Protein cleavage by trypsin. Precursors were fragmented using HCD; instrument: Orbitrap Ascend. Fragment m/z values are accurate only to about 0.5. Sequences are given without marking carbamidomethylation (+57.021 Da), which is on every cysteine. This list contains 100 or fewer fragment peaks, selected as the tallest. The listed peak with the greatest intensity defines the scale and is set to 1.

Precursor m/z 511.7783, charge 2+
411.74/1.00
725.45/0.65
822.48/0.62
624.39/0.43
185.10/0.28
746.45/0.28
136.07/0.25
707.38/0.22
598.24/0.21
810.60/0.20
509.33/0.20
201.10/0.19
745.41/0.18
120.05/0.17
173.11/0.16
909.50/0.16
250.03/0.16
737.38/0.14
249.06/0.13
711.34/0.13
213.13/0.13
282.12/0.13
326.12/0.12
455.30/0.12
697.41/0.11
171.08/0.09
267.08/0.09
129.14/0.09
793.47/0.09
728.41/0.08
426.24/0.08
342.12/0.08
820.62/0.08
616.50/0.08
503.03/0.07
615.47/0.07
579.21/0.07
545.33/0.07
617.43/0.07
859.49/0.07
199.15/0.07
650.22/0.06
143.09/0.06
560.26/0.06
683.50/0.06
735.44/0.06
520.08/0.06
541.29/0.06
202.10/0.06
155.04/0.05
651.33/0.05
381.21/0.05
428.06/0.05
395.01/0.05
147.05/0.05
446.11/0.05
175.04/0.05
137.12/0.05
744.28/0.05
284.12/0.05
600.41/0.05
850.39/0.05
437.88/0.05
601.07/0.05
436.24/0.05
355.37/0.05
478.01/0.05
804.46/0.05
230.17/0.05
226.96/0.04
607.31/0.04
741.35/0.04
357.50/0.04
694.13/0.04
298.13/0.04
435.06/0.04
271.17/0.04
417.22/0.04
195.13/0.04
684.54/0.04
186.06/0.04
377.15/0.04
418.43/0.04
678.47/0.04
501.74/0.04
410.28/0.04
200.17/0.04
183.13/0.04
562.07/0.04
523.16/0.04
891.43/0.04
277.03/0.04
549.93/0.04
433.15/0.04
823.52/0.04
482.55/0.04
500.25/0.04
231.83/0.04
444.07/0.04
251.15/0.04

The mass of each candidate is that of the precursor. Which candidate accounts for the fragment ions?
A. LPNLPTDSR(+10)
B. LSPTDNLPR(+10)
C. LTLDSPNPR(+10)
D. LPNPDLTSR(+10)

B

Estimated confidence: very high, 99%
Fragment annotation: 173.11 a2, 183.13 b2-H2O, 185.10 y1, 201.10 b2, 282.12 y2, 298.13 b3, 381.21 b4-H2O, 411.74 y7^2+, 455.30 y8^2+, 509.33 y4, 607.31 y5-NH3, 624.39 y5, 707.38 y6-H2O, 725.45 y6, 741.35 b7, 804.46 y7-H2O, 822.48 y7, 823.52 y7 iso1, 909.50 y8